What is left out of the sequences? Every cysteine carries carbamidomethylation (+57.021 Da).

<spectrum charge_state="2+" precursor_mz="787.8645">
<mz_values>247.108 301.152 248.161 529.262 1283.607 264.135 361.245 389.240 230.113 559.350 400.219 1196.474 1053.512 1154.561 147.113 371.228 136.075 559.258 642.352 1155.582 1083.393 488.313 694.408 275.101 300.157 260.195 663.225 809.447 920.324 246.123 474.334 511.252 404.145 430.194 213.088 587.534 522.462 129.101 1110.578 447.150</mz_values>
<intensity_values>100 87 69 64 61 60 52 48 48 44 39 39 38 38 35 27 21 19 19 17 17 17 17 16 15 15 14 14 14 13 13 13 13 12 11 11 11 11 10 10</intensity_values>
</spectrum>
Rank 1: QYETDEN(deam)GYIITK 98%
PTMs: deamidation on N7 | Elemental formula: C69H103N15O27 | Calculated monoisotopic mass: 1573.7148 Da | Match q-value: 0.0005 | Measured neutral mass: 1573.714 Da | Stretches of unproven order: Q1-Y2, D5-E6, G8-Y9
Marked peaks: 129.101 -> y1-H2O; 136.075 -> imm(Y); 147.113 -> y1; 248.161 -> y2; 264.135 -> a2; 275.101 -> b2-NH3; 361.245 -> y3; 404.145 -> b3-NH3; 474.334 -> y4; 694.408 -> y6; 809.447 -> y7; 920.324 -> b8-H2O; 1053.512 -> y9; 1083.393 -> b9-H2O; 1154.561 -> y10; 1196.474 -> b10-H2O; 1283.607 -> y11

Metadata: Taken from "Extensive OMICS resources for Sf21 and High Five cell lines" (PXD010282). Species listed for the study: Spodoptera frugiperda and Trichoplusia ni. Experimental condition: strain: High Five; material: cells; extract: tryptic peptides, high pH reversed-phase prefractionated; method: MaxQuant Andromeda peak list, HCD FTMS. The proteins underwent trypsin digestion. Multiply charged fragments may be listed at their singly charged m/z, since the data were charge-deconvoluted.